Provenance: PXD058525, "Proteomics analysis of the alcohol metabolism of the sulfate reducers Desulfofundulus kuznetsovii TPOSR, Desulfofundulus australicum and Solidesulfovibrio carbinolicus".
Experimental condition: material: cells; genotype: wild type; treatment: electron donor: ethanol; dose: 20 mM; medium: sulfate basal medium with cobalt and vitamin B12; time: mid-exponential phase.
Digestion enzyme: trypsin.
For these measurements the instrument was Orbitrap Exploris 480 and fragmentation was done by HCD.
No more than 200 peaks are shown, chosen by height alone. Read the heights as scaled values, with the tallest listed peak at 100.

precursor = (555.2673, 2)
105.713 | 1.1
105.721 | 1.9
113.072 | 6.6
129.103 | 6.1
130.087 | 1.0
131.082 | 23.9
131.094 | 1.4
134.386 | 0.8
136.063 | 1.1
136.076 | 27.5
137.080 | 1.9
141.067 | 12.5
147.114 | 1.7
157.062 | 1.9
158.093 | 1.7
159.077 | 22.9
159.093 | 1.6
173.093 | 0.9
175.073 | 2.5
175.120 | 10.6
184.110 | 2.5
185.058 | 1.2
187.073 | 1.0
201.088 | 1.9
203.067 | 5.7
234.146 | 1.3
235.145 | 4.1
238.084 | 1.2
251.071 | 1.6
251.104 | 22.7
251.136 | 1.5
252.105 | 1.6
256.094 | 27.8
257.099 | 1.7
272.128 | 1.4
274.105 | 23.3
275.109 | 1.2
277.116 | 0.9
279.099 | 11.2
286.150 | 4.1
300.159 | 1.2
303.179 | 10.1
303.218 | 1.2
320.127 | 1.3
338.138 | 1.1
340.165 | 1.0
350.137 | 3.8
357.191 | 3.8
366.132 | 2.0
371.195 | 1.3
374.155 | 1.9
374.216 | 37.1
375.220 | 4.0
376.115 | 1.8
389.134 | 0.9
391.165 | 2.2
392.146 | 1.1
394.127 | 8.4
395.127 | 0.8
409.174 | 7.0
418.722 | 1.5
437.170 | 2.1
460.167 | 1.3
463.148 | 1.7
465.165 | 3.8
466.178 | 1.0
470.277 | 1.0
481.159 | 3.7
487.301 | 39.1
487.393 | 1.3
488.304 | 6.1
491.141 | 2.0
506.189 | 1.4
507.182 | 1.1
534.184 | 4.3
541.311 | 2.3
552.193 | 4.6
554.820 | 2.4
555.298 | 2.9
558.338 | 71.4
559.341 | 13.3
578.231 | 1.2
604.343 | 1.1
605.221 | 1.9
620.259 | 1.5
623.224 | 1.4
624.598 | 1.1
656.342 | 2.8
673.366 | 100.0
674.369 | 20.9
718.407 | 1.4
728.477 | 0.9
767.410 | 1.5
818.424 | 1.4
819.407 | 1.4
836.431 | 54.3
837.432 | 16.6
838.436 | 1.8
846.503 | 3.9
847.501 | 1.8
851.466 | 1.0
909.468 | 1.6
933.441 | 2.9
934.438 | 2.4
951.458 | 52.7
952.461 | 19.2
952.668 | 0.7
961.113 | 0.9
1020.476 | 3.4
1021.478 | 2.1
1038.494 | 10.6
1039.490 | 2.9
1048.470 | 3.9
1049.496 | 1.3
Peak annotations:
y1 +R: 175.120
y2 +Q: 303.179
y3 +A: 374.216
y4 +L: 487.301
y5 +A: 558.338
y6 +D: 673.366
y7 +Y: 836.431
y7²⁺: 418.722
y8 +D: 951.458
y9 +S: 1038.494
b2 +AS: 159.077
b3 +D: 274.105
b4 +Y: 437.170
b5 +D: 552.193
y1-NH3: 158.093
y2-NH3: 286.150
y3-NH3: 357.191
y4-NH3: 470.277
y5-NH3: 541.311
y6-NH3: 656.342
y7-H2O: 818.424
y7-NH3: 819.407
y8-H2O: 933.441
y9-H2O: 1020.476
b2-H2O: 141.067
b3-H2O: 256.094
b5-H2O: 534.184
b6-H2O: 605.221
a2: 131.082
a4: 409.174
int(SD-CO): 175.073
int(SD-H2O): 185.058
int(DA): 187.073
int(SD): 203.067
int(DY-CO): 251.104
int(DY): 279.099
int(DAL): 300.159
int(YDA): 350.137
int(SDY): 366.132
int(DALA): 371.195
int(DYD): 394.127
int(DYDA): 465.165
int(SDYD): 481.159
Imm-Y: 136.076
Imm-Y 13C: 137.080
int(DY-CO) 13C: 252.105
b3-H2O 13C: 257.099
b3 13C: 275.109
y3 13C: 375.220
int(DYD) 13C: 395.127
y4 13C: 488.304
y5 13C: 559.341
y6 13C: 674.369
y7 13C: 837.432
y7 13C2: 838.436
y8-H2O 13C: 934.438
y8 13C: 952.461
y9-H2O 13C: 1021.478
y9 13C: 1039.490
Proposed sequence: ASDYDALAQR - 0.99
Monoisotopic mass: 1108.5149 Da; Precursor error: +4.6 ppm; Matched intensity: 89%; Bonds covered: 9 of 9